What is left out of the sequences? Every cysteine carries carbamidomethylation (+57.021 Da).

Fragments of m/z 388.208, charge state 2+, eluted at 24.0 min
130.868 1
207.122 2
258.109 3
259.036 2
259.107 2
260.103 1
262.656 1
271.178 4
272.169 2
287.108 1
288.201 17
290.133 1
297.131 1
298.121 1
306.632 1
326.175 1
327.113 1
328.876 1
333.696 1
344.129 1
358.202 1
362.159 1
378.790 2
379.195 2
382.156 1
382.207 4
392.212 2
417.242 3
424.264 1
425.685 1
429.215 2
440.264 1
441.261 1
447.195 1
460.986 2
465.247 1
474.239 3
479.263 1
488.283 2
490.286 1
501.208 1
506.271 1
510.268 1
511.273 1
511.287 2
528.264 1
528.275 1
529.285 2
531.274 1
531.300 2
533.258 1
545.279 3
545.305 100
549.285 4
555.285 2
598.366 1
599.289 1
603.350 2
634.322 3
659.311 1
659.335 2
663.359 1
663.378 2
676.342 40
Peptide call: VMGAELR, probability 0.50 / VMGAEIR, probability 0.50
The I/L forms fit the peaks equally well.
Fragment matches for the first candidate: 258.109 = int(GAE), 260.103 = int(MGA), 271.178 = y2-NH3, 288.201 = y2, 417.242 = y3, 488.283 = y4, 528.275 = y5-NH3, 545.305 = y5, 659.311 = y6-NH3, 676.342 = y6

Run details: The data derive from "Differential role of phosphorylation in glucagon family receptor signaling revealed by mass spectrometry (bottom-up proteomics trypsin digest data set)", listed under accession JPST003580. Origin (species): Homo sapiens. The study asks which C-terminal tail residues of glucagon-family class B1 GPCRs (GCGR, GIPR, GLP-1R) become phosphorylated after agonist stimulation. In this bottom-up dataset, HEK293-derived cells transiently expressing FLAG-tagged GCGR or GIPR were stimulated for 10 min with 1 µM native peptide agonist or DMSO vehicle. In a further GCGR experiment, cells were treated with a biotinylated agonist or antagonist and the receptor was enriched on streptavidin. Receptors were immunoprecipitated or enriched and digested with trypsin for phosphopeptide quantification. Recorded for this sample: strain: FreeStyle 293-F; material: cells; treatment: glucagon (1-29); dose: 1 µM; time: 10 min. The sample was digested using trypsin.